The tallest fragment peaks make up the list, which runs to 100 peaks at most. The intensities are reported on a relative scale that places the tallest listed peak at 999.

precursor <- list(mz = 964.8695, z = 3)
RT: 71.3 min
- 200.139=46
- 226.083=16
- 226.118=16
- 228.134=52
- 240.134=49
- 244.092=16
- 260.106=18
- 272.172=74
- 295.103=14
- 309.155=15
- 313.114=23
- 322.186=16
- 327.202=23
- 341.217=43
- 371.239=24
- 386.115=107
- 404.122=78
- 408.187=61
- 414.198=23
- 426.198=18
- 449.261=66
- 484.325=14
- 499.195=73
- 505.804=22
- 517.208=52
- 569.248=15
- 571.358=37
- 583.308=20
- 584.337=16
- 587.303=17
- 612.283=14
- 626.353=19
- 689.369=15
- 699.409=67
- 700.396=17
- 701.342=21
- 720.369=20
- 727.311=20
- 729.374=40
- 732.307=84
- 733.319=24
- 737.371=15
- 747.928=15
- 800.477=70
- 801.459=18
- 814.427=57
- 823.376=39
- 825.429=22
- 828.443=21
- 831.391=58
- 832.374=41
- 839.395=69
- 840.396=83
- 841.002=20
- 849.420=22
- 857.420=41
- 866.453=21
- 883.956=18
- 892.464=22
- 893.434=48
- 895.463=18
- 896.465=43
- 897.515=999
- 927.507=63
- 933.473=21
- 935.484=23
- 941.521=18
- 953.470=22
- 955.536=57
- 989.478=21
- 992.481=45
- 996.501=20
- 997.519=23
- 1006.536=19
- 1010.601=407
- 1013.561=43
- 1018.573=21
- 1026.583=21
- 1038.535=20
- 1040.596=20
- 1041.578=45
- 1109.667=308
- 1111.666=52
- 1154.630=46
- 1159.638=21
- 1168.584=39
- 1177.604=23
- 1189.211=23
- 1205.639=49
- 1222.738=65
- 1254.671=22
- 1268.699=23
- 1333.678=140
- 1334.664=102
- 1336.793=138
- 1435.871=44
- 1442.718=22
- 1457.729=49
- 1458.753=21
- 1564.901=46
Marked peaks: y2+ +PR (272.172), y3+ +V (371.239), y4+ +I (484.325), y5+ +S (571.358), y6+ +Q (699.409), y8+ +PT (897.515), y8++ (449.261), y9+ +L (1010.601), y9++ (505.804), y10+ +V (1109.667), y11+ +I (1222.738), y12+ +N (1336.793), y13+ +V (1435.871), y14+ +E (1564.901), b2+ +EN (244.092), b3+ +C(cam) (404.122), b4+ +I (517.208), b7+ +LNL (857.420), b12+ (1457.729), b12++ (729.374), b15++ +VNI (892.464), b2-H2O+ (226.083), b3-H2O+ (386.115), b4-H2O+ (499.195), b5-H2O+ (612.283), b6-NH3+ (727.311), b7-H2O+ (839.395), b7-NH3+ (840.396), b8-NH3+ (953.470), b12-H2O++ (720.369), b15-NH3++ (883.956), b16-NH3++ (933.473), int. LN-CO (200.139), int. LN (228.134), int. VNI (327.202), int. ILN (341.217), int. PTQS (414.198), int. PTQSIV (626.353)
Hits:
- ENC(cam)ILNLLTEKEVNIVLPTQSIVPR: secure, 99%
Modified residues: carbamidomethylation on C3 | Formula: C127H218N34O40S | Calculated mass: 2891.5790 Da | Matched intensity: 62% | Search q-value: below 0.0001 | Observed mass: 2891.587 Da

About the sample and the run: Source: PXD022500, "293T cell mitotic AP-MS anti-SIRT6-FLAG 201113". Sample origin: Homo sapiens. Cleavage enzyme: trypsin. Acquisition: HCD on Q Exactive HF.